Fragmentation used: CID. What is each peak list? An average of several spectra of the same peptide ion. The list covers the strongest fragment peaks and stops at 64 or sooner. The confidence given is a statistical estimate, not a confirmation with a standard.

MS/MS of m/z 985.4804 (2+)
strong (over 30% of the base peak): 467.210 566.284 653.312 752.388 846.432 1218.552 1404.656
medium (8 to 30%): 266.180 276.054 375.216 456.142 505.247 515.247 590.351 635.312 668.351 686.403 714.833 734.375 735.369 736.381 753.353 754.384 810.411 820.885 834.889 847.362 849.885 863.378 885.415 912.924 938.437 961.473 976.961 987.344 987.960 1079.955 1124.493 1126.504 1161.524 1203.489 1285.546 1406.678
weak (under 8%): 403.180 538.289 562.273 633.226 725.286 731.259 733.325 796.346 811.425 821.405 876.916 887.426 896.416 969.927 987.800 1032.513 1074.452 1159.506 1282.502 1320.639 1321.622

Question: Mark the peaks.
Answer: [(375.216, "y3 +EVK"), (686.403, "y6 +PTL"), (846.432, "y7 +C[+57.0215]"), (961.473, "y8 +D"), (1032.513, "y9 +A"), (1161.524, "y10 +E"), (1218.552, "y11 +G"), (1404.656, "y13 +SV"), (820.885, "y15 2+ +HV"), (885.415, "y16 2+ +E"), (467.210, "b4"), (566.284, "b5 +V"), (653.312, "b6 +S"), (752.388, "b7 +V"), (938.437, "b9 +GE"), (505.247, "b10 2+ +A"), (1124.493, "b11 +D"), (876.916, "y16-NH3 2+"), (635.312, "b6-H2O"), (734.375, "b7-H2O"), (538.289, "a5"), (976.961, "precursor-NH3 2+"), (735.369, "b7-H2O isotope")]

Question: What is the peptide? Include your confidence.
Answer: SIEHVSVGEADC[+57.0215]PTLEVK (confidence 99%)

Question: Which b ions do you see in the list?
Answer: b4, b5, b6, b7, b9, b10 and b11.

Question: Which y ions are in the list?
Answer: y3, y6, y7, y8, y9, y10, y11, y13, y15 and y16.